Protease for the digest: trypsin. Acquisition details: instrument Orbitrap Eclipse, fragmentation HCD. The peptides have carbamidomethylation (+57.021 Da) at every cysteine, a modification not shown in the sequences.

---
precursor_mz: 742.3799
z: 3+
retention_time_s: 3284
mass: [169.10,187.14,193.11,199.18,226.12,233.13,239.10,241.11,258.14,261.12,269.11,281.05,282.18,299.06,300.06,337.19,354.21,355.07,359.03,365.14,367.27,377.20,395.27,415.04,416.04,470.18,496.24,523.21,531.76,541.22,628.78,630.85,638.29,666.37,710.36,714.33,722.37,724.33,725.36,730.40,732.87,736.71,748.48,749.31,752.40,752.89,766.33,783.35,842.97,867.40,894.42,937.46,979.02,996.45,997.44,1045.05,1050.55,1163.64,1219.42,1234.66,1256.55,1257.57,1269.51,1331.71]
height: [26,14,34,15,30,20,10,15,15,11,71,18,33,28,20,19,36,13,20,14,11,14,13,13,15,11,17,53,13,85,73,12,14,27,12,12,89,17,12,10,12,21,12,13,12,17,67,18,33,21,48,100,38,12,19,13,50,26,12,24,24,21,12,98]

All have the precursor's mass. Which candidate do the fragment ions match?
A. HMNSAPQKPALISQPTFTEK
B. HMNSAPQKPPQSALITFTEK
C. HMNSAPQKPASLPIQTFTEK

A
For the b and y ions, the match counts are 19 for A, 13 for B and 15 for C.

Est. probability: 99%
Explained peaks: y8 937.46 | y12 1331.71 | y6 722.37 | b5 541.22 | b2 269.11 | b7 766.33 | b5-H2O 523.21 | y9 1050.55 | b8 894.42 | y18++ 979.02 | int. PQK 354.21 | int. PAL 282.18 | y15++ 842.97 | int. PQ 226.12 | y12++ 666.37 | y10 1163.64 | int. AP 169.10 | y11 1234.66 | p-NH3+++ 736.71 | b9++ 496.24 | y2-H2O 258.14 | a2 241.11 | b3-H2O 365.14 | y3 377.20 | b7-NH3 749.31 | int. PALI 395.27 | b10++ 531.76 | b14++ 752.40 | b4 470.18 | y13++ 730.40